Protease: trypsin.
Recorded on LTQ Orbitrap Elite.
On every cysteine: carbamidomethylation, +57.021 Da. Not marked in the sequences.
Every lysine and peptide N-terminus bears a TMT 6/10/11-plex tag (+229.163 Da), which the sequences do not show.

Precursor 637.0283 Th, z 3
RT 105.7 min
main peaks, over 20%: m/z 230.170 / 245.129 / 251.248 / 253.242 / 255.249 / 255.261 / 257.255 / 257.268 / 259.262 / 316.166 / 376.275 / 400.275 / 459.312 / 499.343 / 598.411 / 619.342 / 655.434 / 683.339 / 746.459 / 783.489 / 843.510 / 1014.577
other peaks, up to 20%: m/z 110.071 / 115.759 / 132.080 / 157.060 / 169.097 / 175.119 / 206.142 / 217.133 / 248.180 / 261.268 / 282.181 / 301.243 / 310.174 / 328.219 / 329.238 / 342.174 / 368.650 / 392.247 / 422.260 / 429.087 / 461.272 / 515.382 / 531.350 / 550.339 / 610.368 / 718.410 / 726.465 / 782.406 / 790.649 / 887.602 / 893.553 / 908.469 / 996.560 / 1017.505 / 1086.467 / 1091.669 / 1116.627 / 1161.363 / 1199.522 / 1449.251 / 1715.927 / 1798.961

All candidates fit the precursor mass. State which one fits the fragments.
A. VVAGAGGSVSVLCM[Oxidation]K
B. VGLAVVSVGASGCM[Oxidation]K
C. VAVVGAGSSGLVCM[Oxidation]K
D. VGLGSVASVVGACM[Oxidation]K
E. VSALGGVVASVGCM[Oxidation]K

(C)
Compare the matched b and y ions: 6 for A, 5 for B, 12 for C, 5 for D and 4 for E.

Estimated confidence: confident, 99%
Ions assigned:
ion	m/z
y1	376.275
y3	683.339
y3++	342.174
y4	782.406
b1	329.238
b2	400.275
b3	499.343
b4	598.411
b5	655.434
b6	726.465
b7	783.489
b10	1014.577
y2-CH4SO	459.312
y3-CH4SO	619.342
y3-CH4SO++	310.174
y4-CH4SO	718.410
b10-H2O	996.560
a1	301.243
whole tag	230.170